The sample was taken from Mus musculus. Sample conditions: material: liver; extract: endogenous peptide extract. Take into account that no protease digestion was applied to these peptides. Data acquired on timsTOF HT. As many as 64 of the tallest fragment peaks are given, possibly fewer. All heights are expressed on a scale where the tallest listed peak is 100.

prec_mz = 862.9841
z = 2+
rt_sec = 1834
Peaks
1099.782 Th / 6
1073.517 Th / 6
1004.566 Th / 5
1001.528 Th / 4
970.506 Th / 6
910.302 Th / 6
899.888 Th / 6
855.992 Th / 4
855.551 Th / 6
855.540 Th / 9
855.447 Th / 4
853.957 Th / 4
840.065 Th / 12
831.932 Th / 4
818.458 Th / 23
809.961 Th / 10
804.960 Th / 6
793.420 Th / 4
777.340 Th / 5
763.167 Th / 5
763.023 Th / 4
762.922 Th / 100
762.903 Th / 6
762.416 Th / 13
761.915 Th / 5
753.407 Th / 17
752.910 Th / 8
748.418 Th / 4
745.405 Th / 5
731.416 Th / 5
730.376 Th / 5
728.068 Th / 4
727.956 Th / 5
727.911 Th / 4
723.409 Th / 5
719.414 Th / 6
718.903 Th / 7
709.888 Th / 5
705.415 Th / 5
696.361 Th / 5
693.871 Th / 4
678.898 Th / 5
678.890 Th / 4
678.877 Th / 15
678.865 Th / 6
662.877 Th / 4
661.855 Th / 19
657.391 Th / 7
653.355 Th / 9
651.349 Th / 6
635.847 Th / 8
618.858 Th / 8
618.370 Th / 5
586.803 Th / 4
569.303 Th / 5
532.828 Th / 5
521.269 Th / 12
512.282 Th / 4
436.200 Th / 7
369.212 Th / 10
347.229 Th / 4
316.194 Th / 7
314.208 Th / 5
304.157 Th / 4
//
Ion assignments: [(678.877, "y13++"), (762.922, "y15++ +PA"), (369.212, "b4"), (723.409, "b8"), (661.855, "b13++"), (761.915, "b15++ +SL"), (818.458, "b16++ +L"), (696.361, "b14-H2O++"), (752.910, "b15-H2O++"), (753.407, "b15-NH3++"), (314.208, "internal-SLL")]
Candidates, best first:
1. SLPAPASVQQQSKSLLA 90%
PTMs: none; Elemental formula: C75H129N21O25; Calculated mass: 1723.9468 Da; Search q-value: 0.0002; Protein's organism: Mus musculus; Neutral mass: 1723.954 Da